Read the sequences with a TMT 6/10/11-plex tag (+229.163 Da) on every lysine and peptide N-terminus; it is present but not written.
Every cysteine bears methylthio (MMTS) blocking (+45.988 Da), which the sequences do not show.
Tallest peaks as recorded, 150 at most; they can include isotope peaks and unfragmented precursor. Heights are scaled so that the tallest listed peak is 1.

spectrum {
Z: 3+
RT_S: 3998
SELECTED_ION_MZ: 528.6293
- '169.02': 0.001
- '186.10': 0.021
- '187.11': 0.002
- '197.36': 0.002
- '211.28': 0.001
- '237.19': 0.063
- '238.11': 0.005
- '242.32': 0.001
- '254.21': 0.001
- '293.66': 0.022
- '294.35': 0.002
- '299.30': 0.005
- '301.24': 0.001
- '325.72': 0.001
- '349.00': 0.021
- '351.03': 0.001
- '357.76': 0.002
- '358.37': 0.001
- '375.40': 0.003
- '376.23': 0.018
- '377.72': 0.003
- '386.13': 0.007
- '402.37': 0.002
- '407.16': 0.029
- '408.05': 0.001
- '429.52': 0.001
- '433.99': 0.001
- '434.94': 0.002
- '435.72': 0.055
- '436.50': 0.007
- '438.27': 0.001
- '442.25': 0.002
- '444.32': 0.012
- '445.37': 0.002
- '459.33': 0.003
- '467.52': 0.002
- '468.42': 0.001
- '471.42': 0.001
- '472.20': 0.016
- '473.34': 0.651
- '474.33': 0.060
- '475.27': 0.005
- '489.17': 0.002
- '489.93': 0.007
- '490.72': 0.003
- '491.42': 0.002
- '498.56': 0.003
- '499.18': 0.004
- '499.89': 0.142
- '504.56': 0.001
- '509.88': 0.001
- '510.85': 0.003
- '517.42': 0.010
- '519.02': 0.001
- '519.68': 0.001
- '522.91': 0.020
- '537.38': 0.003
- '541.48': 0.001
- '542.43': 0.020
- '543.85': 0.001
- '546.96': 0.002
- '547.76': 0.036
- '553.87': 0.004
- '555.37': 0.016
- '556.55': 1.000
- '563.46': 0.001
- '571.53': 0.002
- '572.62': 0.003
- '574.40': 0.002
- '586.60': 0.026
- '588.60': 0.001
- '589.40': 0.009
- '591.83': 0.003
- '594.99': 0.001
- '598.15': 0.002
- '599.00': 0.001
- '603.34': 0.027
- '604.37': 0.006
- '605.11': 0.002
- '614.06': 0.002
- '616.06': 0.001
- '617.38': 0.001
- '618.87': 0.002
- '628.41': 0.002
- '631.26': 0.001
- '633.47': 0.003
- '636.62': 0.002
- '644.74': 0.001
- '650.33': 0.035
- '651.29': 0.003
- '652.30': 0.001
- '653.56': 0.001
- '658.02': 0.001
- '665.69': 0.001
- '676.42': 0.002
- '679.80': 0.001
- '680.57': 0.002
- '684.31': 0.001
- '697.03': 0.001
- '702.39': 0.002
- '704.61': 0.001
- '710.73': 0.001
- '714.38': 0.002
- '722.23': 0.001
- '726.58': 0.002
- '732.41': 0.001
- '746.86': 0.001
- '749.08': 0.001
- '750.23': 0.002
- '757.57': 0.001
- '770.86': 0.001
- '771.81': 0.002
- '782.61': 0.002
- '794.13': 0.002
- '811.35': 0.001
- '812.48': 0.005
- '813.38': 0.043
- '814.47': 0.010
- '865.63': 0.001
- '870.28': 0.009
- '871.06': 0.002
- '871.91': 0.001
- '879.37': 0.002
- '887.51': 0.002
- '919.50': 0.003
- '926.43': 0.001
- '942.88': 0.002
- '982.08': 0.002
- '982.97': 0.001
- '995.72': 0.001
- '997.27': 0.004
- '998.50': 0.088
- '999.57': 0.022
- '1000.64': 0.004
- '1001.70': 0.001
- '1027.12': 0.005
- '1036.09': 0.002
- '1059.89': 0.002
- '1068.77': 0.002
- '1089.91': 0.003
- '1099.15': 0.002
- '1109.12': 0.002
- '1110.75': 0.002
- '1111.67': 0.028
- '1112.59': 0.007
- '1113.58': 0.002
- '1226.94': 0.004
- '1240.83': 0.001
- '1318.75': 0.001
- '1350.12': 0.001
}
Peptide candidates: {"ASCLYGQLPK": "near certain"}
Modified residues: only the fixed ones | Molecular formula: C65[13C]8H120N14[15N]2O18S2 | Calculated monoisotopic mass: 1582.8617 Da | Precursor error: +2.8 ppm | Bond coverage: 5 of 9 | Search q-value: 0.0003 | Measured neutral mass: 1582.866 Da | Stretches of unproven order: A1-L4, P9-K10
Matched peaks: 556.55 is b8(2+), 473.34 is y2, 499.89 is b7(2+), 998.50 is b7, 237.19 is y2(2+), 474.33 is y2 isotope, 435.72 is b6(2+), 813.38 is b5, 650.33 is b4, 407.16 is b5(2+), 1111.67 is b8, 586.60 is y3, 999.57 is b7 isotope, 293.66 is y3(2+), 522.91 is precursor-18(3+), 814.47 is b5 isotope, 1112.59 is b8 isotope, 651.29 is b4 isotope

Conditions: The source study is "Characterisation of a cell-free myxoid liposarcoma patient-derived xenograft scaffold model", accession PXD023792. Organism: Homo sapiens. Recorded for this sample: material: decellularised tumour scaffold; clinical group: myxoid liposarcoma. Proteolytic enzyme: trypsin. The spectra come from Orbitrap Fusion, and fragmentation was by CID. The fragment scans are low resolution (about ±0.5 m/z).